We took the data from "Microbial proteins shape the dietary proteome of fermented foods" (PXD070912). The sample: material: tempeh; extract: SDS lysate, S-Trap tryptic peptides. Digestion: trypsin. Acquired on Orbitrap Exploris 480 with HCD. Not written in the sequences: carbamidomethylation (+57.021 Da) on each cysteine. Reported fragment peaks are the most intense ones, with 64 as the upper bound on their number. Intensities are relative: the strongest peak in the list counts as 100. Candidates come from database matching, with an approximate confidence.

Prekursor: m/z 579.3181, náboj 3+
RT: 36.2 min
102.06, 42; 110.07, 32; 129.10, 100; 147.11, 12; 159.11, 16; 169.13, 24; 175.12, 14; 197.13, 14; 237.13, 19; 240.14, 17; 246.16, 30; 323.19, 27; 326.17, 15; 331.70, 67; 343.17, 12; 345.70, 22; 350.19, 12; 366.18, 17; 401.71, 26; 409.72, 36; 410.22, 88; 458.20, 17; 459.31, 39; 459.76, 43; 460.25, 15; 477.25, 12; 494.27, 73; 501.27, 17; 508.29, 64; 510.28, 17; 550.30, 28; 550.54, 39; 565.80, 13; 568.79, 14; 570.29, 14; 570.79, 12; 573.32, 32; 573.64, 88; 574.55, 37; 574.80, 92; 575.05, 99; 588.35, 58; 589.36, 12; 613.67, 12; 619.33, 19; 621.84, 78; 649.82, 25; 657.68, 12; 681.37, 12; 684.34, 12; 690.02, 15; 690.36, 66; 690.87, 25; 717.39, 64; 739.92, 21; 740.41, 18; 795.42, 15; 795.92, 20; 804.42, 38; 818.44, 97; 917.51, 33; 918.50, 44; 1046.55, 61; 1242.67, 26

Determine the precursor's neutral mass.
The m/z less the proton mass (1.00728), all multiplied by 3, is 1734.932 Da.

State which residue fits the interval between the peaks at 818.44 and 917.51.
The gap amounts to 99.07; the matching residue is valine (V) at residue mass 99.07.

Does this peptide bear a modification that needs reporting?
No, none to report.

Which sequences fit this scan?
KEVHPVEVTEEGVRK, 0.99

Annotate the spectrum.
[(147.11, "y1"), (588.35, "y5"), (717.39, "y6"), (818.44, "y7"), (409.72, "y7++"), (917.51, "y8"), (1046.55, "y9"), (1242.67, "y11"), (621.84, "y11++"), (690.36, "y12++"), (804.42, "y14++"), (494.27, "b4"), (345.70, "b6++"), (410.22, "b7++"), (918.50, "b8"), (459.76, "b8++"), (510.28, "b9++"), (574.80, "b10++"), (795.42, "b14++"), (129.10, "y1-H2O"), (350.19, "y6-H2O++"), (681.37, "y12-H2O++"), (240.14, "b2-H2O"), (477.25, "b4-NH3"), (401.71, "b7-NH3++"), (501.27, "b9-H2O++"), (565.80, "b10-H2O++"), (573.64, "precursor-NH3+++"), (169.13, "int PV-CO"), (197.13, "int PV"), (237.13, "int VH"), (326.17, "int PVE"), (366.18, "int EVH"), (102.06, "imm. E"), (110.07, "imm. H"), (795.92, "b14++ 13C")]

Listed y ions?
y1, y5, y6, y7, y8, y9, y11, y12 and y14.

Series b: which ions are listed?
b4, b6, b7, b8, b9, b10 and b14.